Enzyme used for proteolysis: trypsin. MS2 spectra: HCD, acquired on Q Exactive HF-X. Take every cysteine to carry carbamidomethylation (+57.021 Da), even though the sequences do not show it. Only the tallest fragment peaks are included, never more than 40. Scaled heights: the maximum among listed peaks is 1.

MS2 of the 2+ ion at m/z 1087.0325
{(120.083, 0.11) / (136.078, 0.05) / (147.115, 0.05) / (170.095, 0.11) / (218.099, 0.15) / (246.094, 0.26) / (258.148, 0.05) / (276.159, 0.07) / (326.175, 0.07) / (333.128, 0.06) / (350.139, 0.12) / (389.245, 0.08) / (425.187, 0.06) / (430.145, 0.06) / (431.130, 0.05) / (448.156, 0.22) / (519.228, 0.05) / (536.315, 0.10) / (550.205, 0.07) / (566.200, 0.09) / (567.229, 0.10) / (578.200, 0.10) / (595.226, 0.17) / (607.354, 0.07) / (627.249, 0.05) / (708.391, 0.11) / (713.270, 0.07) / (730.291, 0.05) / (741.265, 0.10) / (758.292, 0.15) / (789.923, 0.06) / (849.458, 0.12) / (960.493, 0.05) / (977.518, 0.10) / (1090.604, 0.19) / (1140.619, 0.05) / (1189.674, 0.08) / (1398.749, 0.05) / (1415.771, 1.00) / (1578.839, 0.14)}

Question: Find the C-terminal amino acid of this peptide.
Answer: Lysine, symbol K.

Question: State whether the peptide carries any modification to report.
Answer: Negative.

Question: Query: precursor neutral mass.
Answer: A neutral mass of 2172.050 Da follows from (m/z − 1.00728) × 2.

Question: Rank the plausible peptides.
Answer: NMSDFYPEVLQNQAFIEK, probability 99%

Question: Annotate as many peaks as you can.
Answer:
immonium F	120.083
immonium Y	136.078
y1	147.115
a2	218.099
b2	246.094
y2-H2O	258.148
y2	276.159
int PEV	326.175
b3	333.128
int SDF	350.139
y3	389.245
b4-H2O	430.145
b4-NH3	431.130
b4	448.156
y4	536.315
a5	567.229
b5-NH3	578.200
b5	595.226
y5	607.354
y12²⁺	708.391
b6-NH3	741.265
b6	758.292
y13²⁺	789.923
y7	849.458
y8-NH3	960.493
y8	977.518
y9	1090.604
y10	1189.674
y12-NH3	1398.749
y12	1415.771
y13	1578.839

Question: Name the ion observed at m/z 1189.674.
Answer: m/z 1189.674 represents y10, namely the last 10 residues (VLQNQAFIEK), charge 1+.

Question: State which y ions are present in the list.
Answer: y1, y2, y3, y4, y5, y7, y8, y9, y10, y12 and y13.

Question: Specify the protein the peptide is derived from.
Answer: Alanine--tRNA ligase (alaS, A0A1D2KAI1, Brochothrix thermosphacta), residues 339 to 356.